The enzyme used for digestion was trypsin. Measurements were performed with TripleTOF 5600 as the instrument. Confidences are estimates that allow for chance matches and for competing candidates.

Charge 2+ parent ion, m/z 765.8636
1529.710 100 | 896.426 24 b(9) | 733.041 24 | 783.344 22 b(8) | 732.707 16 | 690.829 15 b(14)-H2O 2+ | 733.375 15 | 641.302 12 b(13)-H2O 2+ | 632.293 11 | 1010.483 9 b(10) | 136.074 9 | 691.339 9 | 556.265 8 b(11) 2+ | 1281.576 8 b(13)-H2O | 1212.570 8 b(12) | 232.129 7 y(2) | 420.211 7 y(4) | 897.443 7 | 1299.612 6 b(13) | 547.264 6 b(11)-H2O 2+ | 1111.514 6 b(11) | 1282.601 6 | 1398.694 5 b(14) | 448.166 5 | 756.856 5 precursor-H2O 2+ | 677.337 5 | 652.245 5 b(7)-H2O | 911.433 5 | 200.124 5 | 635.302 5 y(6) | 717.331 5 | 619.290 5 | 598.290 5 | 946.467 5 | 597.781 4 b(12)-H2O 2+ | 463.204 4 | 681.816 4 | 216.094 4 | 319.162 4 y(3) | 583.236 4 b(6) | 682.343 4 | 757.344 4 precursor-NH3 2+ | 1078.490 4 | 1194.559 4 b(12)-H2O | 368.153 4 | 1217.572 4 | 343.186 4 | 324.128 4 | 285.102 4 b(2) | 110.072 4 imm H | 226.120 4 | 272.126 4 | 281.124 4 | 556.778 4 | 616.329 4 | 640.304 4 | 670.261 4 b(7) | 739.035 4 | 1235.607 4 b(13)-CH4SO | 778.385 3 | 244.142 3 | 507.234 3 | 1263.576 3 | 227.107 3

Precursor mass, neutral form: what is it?
It is 1529.713 Da, since (m/z − 1.00728) × 2 gives that value.

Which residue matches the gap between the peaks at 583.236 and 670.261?
The spacing of 87.025 matches serine (S), whose residue mass is 87.032.

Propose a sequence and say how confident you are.
HM(+15.99)GPGSSIINTTSVN
Certainty: 90%
Other candidates: n/a

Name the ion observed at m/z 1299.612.
m/z: 1299.612 | Ion: b(13) | Description: the first 13 residues (HMGPGSSIINTTS), charge 1+

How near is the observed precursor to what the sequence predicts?
From the calculated m/z, 765.8645, an error of -1.1 ppm follows.

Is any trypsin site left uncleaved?
No missed cleavages.